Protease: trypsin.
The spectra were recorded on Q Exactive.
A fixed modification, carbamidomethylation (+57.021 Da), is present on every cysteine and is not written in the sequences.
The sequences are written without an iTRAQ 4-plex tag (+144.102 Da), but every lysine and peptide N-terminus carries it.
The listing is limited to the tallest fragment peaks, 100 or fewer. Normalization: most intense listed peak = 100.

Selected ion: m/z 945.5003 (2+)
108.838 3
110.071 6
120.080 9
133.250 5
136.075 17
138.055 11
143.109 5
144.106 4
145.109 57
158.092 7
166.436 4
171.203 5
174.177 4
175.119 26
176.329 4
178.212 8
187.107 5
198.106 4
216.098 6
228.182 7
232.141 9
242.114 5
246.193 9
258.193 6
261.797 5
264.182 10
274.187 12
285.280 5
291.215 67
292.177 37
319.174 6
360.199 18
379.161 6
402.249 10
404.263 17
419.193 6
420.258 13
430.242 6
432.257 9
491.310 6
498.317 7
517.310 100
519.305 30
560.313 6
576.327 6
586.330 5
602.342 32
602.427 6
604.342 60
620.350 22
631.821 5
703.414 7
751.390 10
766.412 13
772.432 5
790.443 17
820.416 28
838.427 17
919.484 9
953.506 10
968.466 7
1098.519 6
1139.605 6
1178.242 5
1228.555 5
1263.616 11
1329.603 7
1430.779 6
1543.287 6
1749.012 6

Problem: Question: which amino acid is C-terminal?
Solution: K, that is, lysine.

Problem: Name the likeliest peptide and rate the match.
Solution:
- FLNTMSVYSVSPEK (firm, 99%)

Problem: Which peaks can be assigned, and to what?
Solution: 291.215 y1+ | 420.258 y2+ | 517.310 y3+ | 604.342 y4+ | 703.414 y5+ | 790.443 y6+ | 953.506 y7+ | 1139.605 y9+ | 292.177 b1+ | 519.305 b3+ | 620.350 b4+ | 751.390 b5+ | 838.427 b6+ | 274.187 y1-NH3+ | 402.249 y2-H2O+ | 586.330 y4-H2O+ | 772.432 y6-H2O+ | 602.342 b4-H2O+ | 820.416 b6-H2O+ | 919.484 b7-H2O+ | 264.182 a1+ | 491.310 a3+ | 187.107 int(SV) | 216.098 int(NT) | 419.193 int(TMSV) | 120.080 imm. F | 136.075 imm. Y | 145.109 intact tag

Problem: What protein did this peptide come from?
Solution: Lysophosphatidic acid phosphatase type 6 (Acp6, Q8BP40), residues 390 to 403.

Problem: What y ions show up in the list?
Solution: y1, y2, y3, y4, y5, y6, y7 and y9.